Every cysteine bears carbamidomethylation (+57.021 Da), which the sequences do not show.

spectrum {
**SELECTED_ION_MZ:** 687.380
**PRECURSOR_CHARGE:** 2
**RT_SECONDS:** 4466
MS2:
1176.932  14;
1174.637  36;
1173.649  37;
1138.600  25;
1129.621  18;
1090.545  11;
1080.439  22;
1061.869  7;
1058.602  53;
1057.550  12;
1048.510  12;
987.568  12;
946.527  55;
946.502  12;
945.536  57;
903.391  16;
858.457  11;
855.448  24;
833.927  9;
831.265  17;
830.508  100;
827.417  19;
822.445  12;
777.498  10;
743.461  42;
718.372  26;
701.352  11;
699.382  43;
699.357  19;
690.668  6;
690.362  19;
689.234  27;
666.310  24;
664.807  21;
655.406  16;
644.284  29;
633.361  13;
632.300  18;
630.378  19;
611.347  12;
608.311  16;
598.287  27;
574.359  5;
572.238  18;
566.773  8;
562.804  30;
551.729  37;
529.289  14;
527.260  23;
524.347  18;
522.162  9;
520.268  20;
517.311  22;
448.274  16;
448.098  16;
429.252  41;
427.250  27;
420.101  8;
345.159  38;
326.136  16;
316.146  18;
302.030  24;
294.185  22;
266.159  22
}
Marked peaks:
- b3, 316.146
- y6, 630.378
- y7, 743.461
- y8, 830.508
- y9, 945.536
- b10, 1057.550
- y10, 1058.602
- b11-H2O, 1138.600
- y11, 1173.649
Possible identities:
1. SLDLDSIIAEVKA, 99%
Chemical formula: C60H104N14O22
Calculated monoisotopic mass: 1372.7450 Da
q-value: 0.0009
Neutral mass: 1372.745 Da
Cleavage: one end was not made by the enzyme
Order not fixed by the main ion series: S1-L2, I8-E10, V11-A13

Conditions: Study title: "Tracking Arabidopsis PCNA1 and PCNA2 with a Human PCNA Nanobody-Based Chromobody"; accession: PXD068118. Sample from Arabidopsis thaliana. Proteins were digested with trypsin. Measured on timsTOF Pro 2.